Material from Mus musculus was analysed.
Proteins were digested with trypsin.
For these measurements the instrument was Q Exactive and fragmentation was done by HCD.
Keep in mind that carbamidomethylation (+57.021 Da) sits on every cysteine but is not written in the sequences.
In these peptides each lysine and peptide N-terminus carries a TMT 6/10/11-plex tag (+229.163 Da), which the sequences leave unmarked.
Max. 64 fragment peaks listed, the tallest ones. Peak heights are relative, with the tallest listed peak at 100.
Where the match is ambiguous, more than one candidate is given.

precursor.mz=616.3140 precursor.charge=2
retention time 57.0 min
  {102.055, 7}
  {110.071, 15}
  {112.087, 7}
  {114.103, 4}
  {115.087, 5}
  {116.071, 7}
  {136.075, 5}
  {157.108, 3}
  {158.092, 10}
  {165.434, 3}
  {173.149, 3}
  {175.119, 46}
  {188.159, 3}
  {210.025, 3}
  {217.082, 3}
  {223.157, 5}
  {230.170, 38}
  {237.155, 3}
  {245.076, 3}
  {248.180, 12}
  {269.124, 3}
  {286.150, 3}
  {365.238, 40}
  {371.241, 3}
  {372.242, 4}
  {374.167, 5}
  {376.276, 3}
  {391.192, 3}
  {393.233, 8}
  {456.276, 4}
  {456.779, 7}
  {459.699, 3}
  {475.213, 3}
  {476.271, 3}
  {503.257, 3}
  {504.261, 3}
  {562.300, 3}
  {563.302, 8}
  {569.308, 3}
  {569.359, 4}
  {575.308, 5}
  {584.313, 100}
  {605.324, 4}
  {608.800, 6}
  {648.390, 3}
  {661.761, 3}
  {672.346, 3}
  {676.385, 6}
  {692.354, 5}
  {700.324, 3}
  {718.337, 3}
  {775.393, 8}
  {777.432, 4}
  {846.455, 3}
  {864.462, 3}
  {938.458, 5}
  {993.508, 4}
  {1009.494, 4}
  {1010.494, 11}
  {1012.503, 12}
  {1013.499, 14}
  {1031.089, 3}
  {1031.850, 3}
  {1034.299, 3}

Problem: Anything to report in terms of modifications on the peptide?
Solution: Yep: oxidation on M2.

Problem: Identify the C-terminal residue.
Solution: Arginine, i.e. R.

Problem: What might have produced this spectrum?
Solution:
* YM[Oxidation]SITSER (99%)

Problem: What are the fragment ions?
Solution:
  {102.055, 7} [imm E]
  {110.071, 15} [unknown]
  {112.087, 7} [imm R-NH3]
  {114.103, 4} [unknown]
  {115.087, 5} [unknown]
  {116.071, 7} [unknown]
  {136.075, 5} [imm Y]
  {157.108, 3} [y1-H2O]
  {158.092, 10} [y1-NH3]
  {165.434, 3} [unknown]
  {173.149, 3} [unknown]
  {175.119, 46} [y1]
  {188.159, 3} [unknown]
  {210.025, 3} [unknown]
  {217.082, 3} [unknown]
  {223.157, 5} [unknown]
  {230.170, 38} [whole tag]
  {237.155, 3} [unknown]
  {245.076, 3} [unknown]
  {248.180, 12} [unknown]
  {269.124, 3} [unknown]
  {286.150, 3} [y2-H2O]
  {365.238, 40} [a1]
  {371.241, 3} [unknown]
  {372.242, 4} [unknown]
  {374.167, 5} [y3-NH3]
  {376.276, 3} [unknown]
  {391.192, 3} [y3]
  {393.233, 8} [b1]
  {456.276, 4} [unknown]
  {456.779, 7} [unknown]
  {459.699, 3} [unknown]
  {475.213, 3} [y4-NH3]
  {476.271, 3} [b2-CH4SO]
  {503.257, 3} [unknown]
  {504.261, 3} [unknown]
  {562.300, 3} [unknown]
  {563.302, 8} [b3-CH4SO]
  {569.308, 3} [unknown]
  {569.359, 4} [unknown]
  {575.308, 5} [unknown]
  {584.313, 100} [precursor-CH4SO^2+]
  {605.324, 4} [y5]
  {608.800, 6} [unknown]
  {648.390, 3} [unknown]
  {661.761, 3} [unknown]
  {672.346, 3} [unknown]
  {676.385, 6} [b4-CH4SO]
  {692.354, 5} [y6]
  {700.324, 3} [unknown]
  {718.337, 3} [unknown]
  {775.393, 8} [y7-CH4SO]
  {777.432, 4} [b5-CH4SO]
  {846.455, 3} [unknown]
  {864.462, 3} [b6-CH4SO]
  {938.458, 5} [unknown]
  {993.508, 4} [b7-CH4SO]
  {1009.494, 4} [unknown]
  {1010.494, 11} [unknown]
  {1012.503, 12} [unknown]
  {1013.499, 14} [unknown]
  {1031.089, 3} [unknown]
  {1031.850, 3} [unknown]
  {1034.299, 3} [unknown]